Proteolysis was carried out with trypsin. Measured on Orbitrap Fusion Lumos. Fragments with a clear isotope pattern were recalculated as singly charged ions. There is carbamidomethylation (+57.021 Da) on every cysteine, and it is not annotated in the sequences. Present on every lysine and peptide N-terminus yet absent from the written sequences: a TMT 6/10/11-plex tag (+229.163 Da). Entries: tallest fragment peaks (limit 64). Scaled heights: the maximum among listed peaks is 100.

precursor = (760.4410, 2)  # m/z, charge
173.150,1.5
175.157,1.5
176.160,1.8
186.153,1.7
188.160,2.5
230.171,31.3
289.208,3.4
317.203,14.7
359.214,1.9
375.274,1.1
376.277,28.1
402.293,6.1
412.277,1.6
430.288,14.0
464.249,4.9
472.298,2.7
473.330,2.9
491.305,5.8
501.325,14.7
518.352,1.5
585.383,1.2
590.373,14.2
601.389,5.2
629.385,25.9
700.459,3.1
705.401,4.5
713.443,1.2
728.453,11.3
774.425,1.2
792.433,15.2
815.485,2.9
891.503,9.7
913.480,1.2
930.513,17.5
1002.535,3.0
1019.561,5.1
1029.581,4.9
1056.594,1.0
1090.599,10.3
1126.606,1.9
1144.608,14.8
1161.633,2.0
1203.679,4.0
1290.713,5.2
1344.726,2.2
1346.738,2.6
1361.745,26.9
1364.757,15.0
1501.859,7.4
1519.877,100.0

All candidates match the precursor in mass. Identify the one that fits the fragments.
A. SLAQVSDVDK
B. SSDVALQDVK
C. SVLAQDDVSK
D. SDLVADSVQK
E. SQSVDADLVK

A fits best.

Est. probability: 0.99
Identified fragments: 230.17 cleaved tag, 289.21 a(1), 317.20 b(1), 376.28 y(1), 402.29 a(2), 412.28 b(2)-H2O, 430.29 b(2), 473.33 a(3), 491.31 y(2), 501.33 b(3), 590.37 y(3), 601.39 a(4), 629.39 b(4), 700.46 a(5), 705.40 y(4), 728.45 b(5), 774.43 y(5)-H2O, 792.43 y(5), 815.49 b(6), 891.50 y(6), 913.48 b(7)-NH3, 930.51 b(7), 1002.54 y(7)-NH3, 1019.56 y(7), 1029.58 b(8), 1090.60 y(8), 1126.61 b(9)-H2O, 1144.61 b(9), 1203.68 y(9), 1519.88 prec